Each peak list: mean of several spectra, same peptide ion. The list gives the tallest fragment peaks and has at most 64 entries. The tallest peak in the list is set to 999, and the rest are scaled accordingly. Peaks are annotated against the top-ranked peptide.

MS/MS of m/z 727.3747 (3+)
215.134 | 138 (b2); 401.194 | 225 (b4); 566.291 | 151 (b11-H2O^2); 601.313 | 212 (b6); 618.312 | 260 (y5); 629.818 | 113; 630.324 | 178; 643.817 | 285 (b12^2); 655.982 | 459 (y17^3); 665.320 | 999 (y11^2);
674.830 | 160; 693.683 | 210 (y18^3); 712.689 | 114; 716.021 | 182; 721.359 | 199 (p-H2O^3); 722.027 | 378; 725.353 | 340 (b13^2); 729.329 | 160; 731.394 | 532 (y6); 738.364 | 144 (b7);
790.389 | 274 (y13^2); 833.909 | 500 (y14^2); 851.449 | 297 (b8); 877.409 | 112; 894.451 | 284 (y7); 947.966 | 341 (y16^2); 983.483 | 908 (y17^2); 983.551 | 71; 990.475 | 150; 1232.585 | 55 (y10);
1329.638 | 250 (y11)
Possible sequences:
1) TLADLSHLPNSHYIVNTER (confidence 0.99)
Modified residues: none
Chemical formula: C95H150N28O31
Monoisotopic mass: 2179.1022 Da
Stretches of unproven order: N10-H12, V15-R19

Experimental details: The sample material stems from Zea mays. Fragmentation was done with CID.